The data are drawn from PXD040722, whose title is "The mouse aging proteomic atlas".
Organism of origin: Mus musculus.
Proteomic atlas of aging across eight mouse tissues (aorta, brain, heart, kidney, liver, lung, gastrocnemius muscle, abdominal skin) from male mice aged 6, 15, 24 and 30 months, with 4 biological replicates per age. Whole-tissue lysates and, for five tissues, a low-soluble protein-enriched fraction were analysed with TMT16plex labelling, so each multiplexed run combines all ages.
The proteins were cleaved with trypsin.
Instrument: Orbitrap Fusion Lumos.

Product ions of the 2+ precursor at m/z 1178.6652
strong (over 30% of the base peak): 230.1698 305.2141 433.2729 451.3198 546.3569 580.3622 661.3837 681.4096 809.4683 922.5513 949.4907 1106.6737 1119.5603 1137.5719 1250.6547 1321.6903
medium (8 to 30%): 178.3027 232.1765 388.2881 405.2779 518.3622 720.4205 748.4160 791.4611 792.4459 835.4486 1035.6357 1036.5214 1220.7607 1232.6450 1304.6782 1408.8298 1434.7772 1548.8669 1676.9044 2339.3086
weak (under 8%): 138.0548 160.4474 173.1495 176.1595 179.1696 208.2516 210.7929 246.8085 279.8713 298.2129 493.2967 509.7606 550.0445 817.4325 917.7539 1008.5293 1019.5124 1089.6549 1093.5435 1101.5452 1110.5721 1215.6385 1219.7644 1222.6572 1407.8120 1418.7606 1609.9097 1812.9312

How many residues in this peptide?
16 residues.

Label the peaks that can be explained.
298.2129 [IAI internal], 305.2141 [intact tag], 405.2779 [a1], 433.2729 [b1], 451.3198 [y1], 518.3622 [a2], 546.3569 [b2], 580.3622 [y2], 661.3837 [b3], 681.4096 [y3], 720.4205 [a4], 748.4160 [b4], 791.4611 [y4-H2O], 792.4459 [y4-NH3], 809.4683 [y4], 817.4325 [b5-H2O], 835.4486 [b5], 922.5513 [y5], 949.4907 [b6], 1008.5293 [a7], 1035.6357 [y6], 1036.5214 [b7], 1089.6549 [y7-NH3], 1106.6737 [y7], 1119.5603 [b8-H2O], 1137.5719 [b8], 1219.7644 [y8], 1222.6572 [a9], 1232.6450 [b9-H2O], 1250.6547 [b9], 1321.6903 [b10], 1434.7772 [b11]

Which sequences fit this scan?
[+304.2071]-QLDSSNSTIAILQTEK[+304.2071]
Est. probability: 99%
Other possibilities: none

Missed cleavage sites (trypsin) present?
The peptide contains none.

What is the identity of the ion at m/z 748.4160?
The signal at m/z 748.4160 corresponds to b4, namely the first 4 residues (QLDS), charge 1+.

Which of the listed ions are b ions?
b1, b2, b3, b4, b5, b6, b7, b8, b9, b10 and b11.

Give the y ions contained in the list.
y1, y2, y3, y4, y5, y6, y7 and y8.